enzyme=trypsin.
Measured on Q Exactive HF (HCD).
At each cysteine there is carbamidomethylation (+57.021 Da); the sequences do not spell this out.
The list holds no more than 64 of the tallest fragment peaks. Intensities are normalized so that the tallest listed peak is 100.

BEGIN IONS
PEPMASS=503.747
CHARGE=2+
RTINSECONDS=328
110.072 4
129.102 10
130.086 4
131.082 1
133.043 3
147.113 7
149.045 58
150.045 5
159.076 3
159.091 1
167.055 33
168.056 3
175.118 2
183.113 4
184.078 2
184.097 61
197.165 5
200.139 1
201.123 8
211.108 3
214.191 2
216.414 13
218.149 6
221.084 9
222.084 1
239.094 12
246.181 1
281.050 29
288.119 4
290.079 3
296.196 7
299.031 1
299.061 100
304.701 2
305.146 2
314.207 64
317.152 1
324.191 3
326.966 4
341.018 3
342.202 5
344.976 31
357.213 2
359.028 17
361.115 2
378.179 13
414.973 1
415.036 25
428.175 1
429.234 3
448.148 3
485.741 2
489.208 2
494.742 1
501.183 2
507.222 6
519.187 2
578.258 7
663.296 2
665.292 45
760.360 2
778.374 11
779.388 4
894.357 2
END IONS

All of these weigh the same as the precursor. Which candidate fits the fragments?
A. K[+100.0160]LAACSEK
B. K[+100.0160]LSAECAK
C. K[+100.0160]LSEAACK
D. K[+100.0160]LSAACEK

The answer is B.

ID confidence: secure
Labelled peaks: y1 = 147.113, y2 = 218.149, y3 = 378.179, y4 = 507.222, y5 = 578.258, y6 = 665.292, y7 = 778.374, b2 = 342.202, b3 = 429.234, y1-H2O = 129.102, y1-NH3 = 130.086, y2-H2O = 200.139, y4-H2O = 489.208, y7-H2O = 760.360, b2-H2O = 324.191, a1 = 201.123, a2 = 314.207, precursor-H2O++ = 494.742, int(SAE) = 288.119, int(AEC) = 361.115, int(SAEC) = 448.148, imm. C(cam) = 133.043